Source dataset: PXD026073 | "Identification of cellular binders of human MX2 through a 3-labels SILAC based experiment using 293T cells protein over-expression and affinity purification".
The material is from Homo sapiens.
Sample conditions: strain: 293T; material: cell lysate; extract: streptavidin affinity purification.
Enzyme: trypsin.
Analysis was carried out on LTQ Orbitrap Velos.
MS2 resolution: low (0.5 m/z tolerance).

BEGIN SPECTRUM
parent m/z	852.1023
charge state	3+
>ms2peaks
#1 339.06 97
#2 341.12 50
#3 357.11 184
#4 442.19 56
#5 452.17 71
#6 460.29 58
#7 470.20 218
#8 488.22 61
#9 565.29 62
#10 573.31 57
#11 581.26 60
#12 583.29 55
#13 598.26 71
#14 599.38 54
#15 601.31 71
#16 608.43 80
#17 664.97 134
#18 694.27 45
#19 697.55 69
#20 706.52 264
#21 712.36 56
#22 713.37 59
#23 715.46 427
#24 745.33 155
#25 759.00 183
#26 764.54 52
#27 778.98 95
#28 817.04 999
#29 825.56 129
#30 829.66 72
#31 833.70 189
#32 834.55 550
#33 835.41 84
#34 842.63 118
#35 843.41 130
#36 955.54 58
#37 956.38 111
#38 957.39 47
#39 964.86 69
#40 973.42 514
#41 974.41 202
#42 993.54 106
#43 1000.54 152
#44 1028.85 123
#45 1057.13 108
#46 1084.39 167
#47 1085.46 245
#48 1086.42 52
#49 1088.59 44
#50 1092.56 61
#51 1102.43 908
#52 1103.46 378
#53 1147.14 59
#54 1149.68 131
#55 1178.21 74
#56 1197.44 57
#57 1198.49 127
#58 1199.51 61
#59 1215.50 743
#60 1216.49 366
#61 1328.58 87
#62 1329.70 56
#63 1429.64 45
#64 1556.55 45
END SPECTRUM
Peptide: AQNAIAGE(cam)GMGISHELITLEISSR
Probability correct: 20%
Other candidates: AQNAIAGEGMGISHELITLE(cam)ISSR (10%); something unlisted (70%)
Measured neutral mass: 2553.285 Da
Marked peaks (top candidate):
mz,ion
843.41,y15++
964.86,y17++
993.54,y18++
1028.85,y19++
1085.46,y20++
1178.21,y22++
1000.54,b10+
1147.14,b22++
573.31,y5-H2O+
834.55,y15-H2O++
608.43,b7-H2O+
973.42,b19-H2O++
357.11,a4+
470.20,a5+
956.38,y17-H2O++ or y17-NH3++